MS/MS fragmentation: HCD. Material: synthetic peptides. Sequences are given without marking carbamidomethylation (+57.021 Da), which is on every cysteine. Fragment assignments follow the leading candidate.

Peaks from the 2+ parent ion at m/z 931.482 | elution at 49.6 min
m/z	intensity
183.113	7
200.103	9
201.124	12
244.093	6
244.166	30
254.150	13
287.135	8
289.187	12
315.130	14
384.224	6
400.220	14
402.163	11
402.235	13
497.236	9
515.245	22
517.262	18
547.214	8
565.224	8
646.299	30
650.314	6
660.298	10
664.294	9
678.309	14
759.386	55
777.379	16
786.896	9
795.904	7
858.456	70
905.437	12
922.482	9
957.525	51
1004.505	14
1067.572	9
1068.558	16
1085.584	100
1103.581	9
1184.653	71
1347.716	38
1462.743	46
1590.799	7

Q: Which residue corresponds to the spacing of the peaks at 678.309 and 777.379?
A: gap=99.070; residue=valine (V); residue mass=99.068

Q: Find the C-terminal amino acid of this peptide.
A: Lysine [K].

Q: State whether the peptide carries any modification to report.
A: No reportable modification.

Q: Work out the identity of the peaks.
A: 183.113: b2-H2O, 200.103: internal-AQ, 201.124: b2, 244.093: internal-QD, 244.166: y2, 254.150: b3-H2O, 287.135: internal-SAQ, 315.130: internal-AQD, 384.224: y4-H2O, 400.220: b4, 402.163: internal-SAQD, 402.235: y4, 497.236: b5-H2O, 515.245: b5, 517.262: y5, 646.299: y6, 650.314: a6, 660.298: b6-H2O, 678.309: b6, 759.386: y7, 777.379: b7, 786.896: y14-H2O^2, 795.904: y14^2, 858.456: y8, 905.437: b8, 922.482: precursor-H2O^2, 957.525: y9, 1004.505: b9, 1067.572: y10-H2O, 1068.558: y10-NH3, 1085.584: y10, 1103.581: b10, 1184.653: y11, 1347.716: y12, 1462.743: y13, 1590.799: y14

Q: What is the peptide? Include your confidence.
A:
1. LSAQDYVQVVLEDGTPK (confident, 99%)

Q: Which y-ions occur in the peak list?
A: y2, y4, y5, y6, y7, y8, y9, y10, y11, y12, y13 and y14.